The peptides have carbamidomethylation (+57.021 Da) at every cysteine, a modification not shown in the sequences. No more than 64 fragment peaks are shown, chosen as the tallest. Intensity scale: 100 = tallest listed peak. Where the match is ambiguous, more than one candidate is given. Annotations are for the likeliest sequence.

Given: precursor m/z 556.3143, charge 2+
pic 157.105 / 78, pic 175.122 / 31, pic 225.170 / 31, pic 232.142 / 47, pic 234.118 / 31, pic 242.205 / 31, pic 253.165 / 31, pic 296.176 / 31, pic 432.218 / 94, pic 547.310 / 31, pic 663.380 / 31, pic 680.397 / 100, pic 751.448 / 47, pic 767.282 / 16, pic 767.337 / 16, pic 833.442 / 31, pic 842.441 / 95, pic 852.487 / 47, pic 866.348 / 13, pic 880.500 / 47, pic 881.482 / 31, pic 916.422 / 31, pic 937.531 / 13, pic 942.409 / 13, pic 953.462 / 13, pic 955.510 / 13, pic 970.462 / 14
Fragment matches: 680.397 b6 | 842.441 y8 | 432.218 y4 | 232.142 y2 | 751.448 b7 | 880.500 b8 | 175.122 y1 | 253.165 b2-NH3 | 547.310 p-H2O++ | 663.380 b6-NH3 | 955.510 y9
Leading candidate: RLPVVDAEGR (prob. 0.99)
Error: -0.5 ppm
Matched intensity: 56%
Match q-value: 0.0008
From protein: CBS domain-containing protein CBSX1, chloroplastic (LOC101511834, A0A1S2YYD6)
Position in protein: 190-199
Precursor neutral mass: 1110.614 Da

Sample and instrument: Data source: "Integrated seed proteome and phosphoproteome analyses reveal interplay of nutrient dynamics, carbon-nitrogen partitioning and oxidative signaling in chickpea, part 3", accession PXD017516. The sample derives from Cicer arietinum. The proteins had been digested by trypsin. Instrument | TripleTOF 6600.